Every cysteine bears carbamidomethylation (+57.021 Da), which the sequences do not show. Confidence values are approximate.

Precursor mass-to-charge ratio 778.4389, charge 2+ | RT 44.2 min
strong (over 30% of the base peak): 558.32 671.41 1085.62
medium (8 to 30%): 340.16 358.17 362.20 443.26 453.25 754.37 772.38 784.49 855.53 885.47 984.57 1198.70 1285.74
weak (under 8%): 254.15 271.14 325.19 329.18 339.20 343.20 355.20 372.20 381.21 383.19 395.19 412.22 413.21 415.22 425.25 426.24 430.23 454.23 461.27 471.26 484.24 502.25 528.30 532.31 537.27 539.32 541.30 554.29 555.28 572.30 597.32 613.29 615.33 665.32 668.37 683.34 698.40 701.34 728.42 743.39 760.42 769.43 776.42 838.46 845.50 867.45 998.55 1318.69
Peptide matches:
1. AAQSLTEAIIPVSQK (prob. 0.99)
Chemical formula: C68H118N18O23
Calculated monoisotopic mass: 1554.8617 Da
Error: +1.0 ppm
Cleavages seen: 10 of 14
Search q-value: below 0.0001
Protein's organism: Arabidopsis thaliana
Measured neutral mass: 1554.863 Da
Explained peaks:
- 271.14: b(3)
- 329.18: int(QSL)
- 340.16: b(4)-H2O
- 358.17: b(4)
- 362.20: y(3)
- 412.22: int(PVSQ)
- 415.22: int(LTEA)
- 430.23: int(QSLT)
- 443.26: y(4)-H2O
- 453.25: b(5)-H2O
- 454.23: b(5)-NH3
- 461.27: y(4)
- 471.26: b(5)
- 541.30: y(5)-NH3
- 554.29: b(6)-H2O
- 555.28: b(6)-NH3
- 558.32: y(5)
- 671.41: y(6)
- 683.34: b(7)-H2O
- 698.40: y(13)-H2O(2+)
- 701.34: b(7)
- 754.37: b(8)-H2O
- 769.43: precursor-H2O(2+)
- 772.38: b(8)
- 784.49: y(7)
- 855.53: y(8)
- 867.45: b(9)-H2O
- 885.47: b(9)
- 984.57: y(9)
- 998.55: b(10)
- 1085.62: y(10)
- 1198.70: y(11)
- 1285.74: y(12)

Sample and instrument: The sample under study is from Arabidopsis thaliana. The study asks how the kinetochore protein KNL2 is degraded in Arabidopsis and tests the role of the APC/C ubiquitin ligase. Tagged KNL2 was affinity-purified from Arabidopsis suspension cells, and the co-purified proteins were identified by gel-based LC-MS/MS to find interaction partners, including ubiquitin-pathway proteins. Sample details: extract: IgG bead affinity purification, in-gel tryptic digest. Protease: trypsin. Acquired on maXis.